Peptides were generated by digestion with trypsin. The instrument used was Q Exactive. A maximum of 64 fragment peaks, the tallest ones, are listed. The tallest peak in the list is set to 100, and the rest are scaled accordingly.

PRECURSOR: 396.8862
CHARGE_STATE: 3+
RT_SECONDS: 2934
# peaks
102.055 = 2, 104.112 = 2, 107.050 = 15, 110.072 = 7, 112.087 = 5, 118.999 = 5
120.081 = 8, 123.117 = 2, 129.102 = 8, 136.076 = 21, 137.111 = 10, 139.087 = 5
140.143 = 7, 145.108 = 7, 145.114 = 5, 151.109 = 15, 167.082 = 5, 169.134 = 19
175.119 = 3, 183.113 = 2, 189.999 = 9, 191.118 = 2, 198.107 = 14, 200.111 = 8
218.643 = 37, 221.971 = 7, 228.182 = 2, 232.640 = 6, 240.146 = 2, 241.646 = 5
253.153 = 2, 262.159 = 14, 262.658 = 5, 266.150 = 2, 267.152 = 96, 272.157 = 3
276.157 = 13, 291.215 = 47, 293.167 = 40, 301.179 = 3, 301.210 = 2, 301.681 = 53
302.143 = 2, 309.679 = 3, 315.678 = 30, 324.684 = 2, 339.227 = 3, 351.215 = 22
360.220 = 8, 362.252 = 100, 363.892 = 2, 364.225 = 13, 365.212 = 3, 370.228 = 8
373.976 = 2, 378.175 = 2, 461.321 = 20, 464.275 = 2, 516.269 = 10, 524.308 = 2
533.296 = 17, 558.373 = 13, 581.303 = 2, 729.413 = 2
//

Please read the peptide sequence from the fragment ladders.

With m/z 396.8862 and charge 3+, the precursor has a neutral mass of 1187.637 Da.

y series, read from the C-terminus, beginning at water plus a proton (19.018):
y1 291.215: +272.197 = K(+144.10)
y2 362.252: +71.037 = A
y3 461.321: +99.069 = V
y4 558.373: +97.052 = P
What is left from the last y ion to MH+: 630.27 = residues left unassigned

b ions read from the N-terminal end; the starting point is a proton (1.007):
b1 301.210: +300.203 = R with the terminal +144.10
b2 464.275: +163.065 = Y

The complement of y 558.373 lies 167.00 from b 464.275: S(+79.97)

We match the spectrum to [iTRAQ4plex]-RYS[Phospho]PVAK[iTRAQ4plex], calculated mass 1187.631 Da.

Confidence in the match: 99%
Peaks accounted for: 112.087 (immonium R-NH3), 136.076 (immonium Y), 145.108 (whole tag), 151.109 (b1++), 232.640 (b2++), 267.152 (b3-H3PO4++), 291.215 (y1), 301.210 (b1), 315.678 (b4-H3PO4++), 362.252 (y2), 364.225 (precursor-H3PO4+++), 365.212 (b5-H3PO4++), 461.321 (y3), 464.275 (b2), 533.296 (b3-H3PO4), 558.373 (y4), 729.413 (b5-H3PO4)